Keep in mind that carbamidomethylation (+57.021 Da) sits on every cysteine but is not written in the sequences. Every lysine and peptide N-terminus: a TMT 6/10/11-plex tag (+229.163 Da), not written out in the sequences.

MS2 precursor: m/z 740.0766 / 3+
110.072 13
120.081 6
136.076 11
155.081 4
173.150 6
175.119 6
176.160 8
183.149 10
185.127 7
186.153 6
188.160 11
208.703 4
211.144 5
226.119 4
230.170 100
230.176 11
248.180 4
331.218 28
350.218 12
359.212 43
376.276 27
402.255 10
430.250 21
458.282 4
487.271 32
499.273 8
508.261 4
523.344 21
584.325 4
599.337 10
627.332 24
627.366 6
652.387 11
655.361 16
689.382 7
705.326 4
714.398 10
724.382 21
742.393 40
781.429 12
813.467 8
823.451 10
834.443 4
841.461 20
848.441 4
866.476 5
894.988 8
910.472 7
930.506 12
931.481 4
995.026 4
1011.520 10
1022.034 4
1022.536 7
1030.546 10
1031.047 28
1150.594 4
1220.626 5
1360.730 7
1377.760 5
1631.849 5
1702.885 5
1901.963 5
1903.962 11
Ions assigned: immonium F 120.081, int GP 155.081, int PL-CO 183.149, int PL 211.144, int AGP 226.119, whole tag 230.170, a1 331.218, b1 359.212, y1 376.276, a2 402.255, b2 430.250, b3 487.271, y2 523.344, b4 584.325, a5 627.366, y3 652.387, b5 655.361, y9++ 689.382, a6 714.398, b6-H2O 724.382, b6 742.393, y4 781.429, a7 813.467, b7-H2O 823.451, b7 841.461, b14++ 848.441, y13++ 866.476, y14++ 894.988, y5 910.472, y15++ 930.506, y6 1011.520, y7-NH3 1150.594, y9-NH3 1360.730, y9 1377.760
Possible identities:
1. Q[+0.9840]AGPASVPLRTEEEFK [99%]
Error: +1.5 ppm; Matched intensity: 69%; Bond coverage: 13 of 15; Protein: Protein disulfide-isomerase A3 (PDIA3, P30101); Organism: Homo sapiens; Measured neutral mass: 2217.208 Da; Residues whose order the peaks leave open: P8-R10

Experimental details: The sample was taken from Homo sapiens. The sample: run type: fraction series; material: cells; fraction: 3. enzyme=trypsin. Instrument: Q Exactive HF; fragmentation: HCD.